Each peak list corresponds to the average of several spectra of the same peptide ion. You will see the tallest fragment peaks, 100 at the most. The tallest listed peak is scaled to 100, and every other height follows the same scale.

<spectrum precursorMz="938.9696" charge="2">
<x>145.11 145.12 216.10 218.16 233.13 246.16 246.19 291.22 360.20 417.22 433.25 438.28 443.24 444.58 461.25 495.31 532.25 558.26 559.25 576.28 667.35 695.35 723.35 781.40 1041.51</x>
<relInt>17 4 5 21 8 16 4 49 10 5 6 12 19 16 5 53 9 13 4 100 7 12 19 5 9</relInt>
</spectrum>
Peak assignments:
y1	291.22
y2	438.28
y3	495.31
y5	667.35
y6	781.40
y8	1041.51
b1	246.16
b2	360.20
b3	461.25
b4	576.28
b5	723.35
b3-H2O	443.24
b4-H2O	558.26
b4-NH3	559.25
a1	218.16
a3	433.25
a5	695.35
internal-NT	216.10
intact tag	145.11
Best match: (+144.10)-TNTDFLPYNGDGFK(+144.10) (secure, 99%)
Modifications: an iTRAQ 4-plex tag on the N-terminus and an iTRAQ 4-plex tag on K14 | Elemental formula: C80[13C]6H125N19[15N]2O26 | Theoretical neutral mass: 1875.9247 Da | Backbone bonds with an ion: 11 of 13

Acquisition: The biological material was derived from Arabidopsis thaliana. The experiment used HCD for fragmentation.